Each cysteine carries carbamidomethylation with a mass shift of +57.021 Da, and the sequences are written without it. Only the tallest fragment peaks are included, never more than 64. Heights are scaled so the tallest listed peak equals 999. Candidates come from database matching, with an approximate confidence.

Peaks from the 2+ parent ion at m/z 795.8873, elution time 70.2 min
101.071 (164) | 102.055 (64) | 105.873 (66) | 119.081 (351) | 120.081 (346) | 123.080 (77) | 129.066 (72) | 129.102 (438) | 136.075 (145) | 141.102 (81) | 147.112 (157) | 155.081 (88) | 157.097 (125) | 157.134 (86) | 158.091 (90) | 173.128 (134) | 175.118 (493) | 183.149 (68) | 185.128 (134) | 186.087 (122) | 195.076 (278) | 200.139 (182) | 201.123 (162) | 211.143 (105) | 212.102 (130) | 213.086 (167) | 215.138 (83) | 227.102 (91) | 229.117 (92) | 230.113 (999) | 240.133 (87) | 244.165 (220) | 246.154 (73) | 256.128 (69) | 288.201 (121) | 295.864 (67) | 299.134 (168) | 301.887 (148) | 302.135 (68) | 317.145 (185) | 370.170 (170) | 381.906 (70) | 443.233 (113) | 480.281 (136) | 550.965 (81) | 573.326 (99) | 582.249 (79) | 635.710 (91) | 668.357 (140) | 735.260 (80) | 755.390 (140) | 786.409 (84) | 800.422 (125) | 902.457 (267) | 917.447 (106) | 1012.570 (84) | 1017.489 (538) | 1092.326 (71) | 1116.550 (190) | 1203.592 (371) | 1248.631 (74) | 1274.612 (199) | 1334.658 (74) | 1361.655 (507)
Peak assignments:
| m/z | ion |
|---|---|
| 101.07 | immonium Q |
| 120.08 | immonium F |
| 129.10 | y1-18 |
| 147.11 | y1 |
| 212.10 | b2-18 |
| 213.09 | b2-17 |
| 230.11 | b2 |
| 299.13 | b3-18 |
| 302.14 | internal SVD |
| 317.15 | b3 |
| 370.17 | b4-18 |
| 480.28 | y4 |
| 668.36 | y6 |
| 755.39 | y7 |
| 902.46 | y8 |
| 1017.49 | y9 |
| 1116.55 | y10 |
| 1203.59 | y11 |
| 1274.61 | y12 |
| 1361.66 | y13 |
Match: TQSASVDFSSTSFVK (prob. 99%)
Modifications: none
Monoisotopic mass: 1589.7573 Da
Precursor mass error: +1.7 ppm
Explained intensity: 51%
Backbone bonds with an ion: 10 of 14
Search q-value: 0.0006
Observed mass: 1589.760 Da
Residues whose order the peaks leave open: T1-Q2, S10-T11, S12-V14

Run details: Digestion: trypsin. MS instrument: Q Exactive HF.